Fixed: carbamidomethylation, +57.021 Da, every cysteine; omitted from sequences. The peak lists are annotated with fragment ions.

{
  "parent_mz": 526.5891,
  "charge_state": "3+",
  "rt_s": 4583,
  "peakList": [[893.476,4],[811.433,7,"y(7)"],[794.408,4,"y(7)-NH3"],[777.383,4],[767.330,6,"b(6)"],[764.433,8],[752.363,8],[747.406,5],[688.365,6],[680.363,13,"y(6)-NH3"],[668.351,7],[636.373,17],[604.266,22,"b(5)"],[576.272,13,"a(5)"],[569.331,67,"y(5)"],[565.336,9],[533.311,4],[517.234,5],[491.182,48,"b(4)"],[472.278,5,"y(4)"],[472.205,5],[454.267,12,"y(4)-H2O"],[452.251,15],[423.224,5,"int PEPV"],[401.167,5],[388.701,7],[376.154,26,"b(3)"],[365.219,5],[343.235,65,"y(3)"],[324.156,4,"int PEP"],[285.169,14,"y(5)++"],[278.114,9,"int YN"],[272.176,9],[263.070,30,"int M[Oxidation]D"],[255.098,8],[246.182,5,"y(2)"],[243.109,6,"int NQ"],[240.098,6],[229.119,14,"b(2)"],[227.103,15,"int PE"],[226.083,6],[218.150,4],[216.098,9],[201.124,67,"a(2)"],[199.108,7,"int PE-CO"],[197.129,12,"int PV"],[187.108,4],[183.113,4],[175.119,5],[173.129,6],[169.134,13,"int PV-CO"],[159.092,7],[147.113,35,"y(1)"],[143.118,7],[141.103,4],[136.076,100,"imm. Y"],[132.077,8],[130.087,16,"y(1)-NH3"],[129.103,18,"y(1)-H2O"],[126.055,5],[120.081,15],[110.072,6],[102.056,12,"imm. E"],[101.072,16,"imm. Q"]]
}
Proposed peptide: DIM[Oxidation]DLYNQPEPVK
Certainty: very strong, 99%
Formula: C69H108N16O24S | Error: +0.7 ppm | Intensity explained: 75% | Protein match: Interleukin-36 alpha (IL36A, Q9UHA7) | Protein positions: 91-103 | Protein's organism: Homo sapiens | Residues the ladder does not order: D1-I2, N7-Q8

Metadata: Species sampled: Homo sapiens. Recorded for this sample: material: saliva; clinical group: healthy; fraction: 2. The proteins underwent trypsin digestion. Precursor fragmentation: HCD.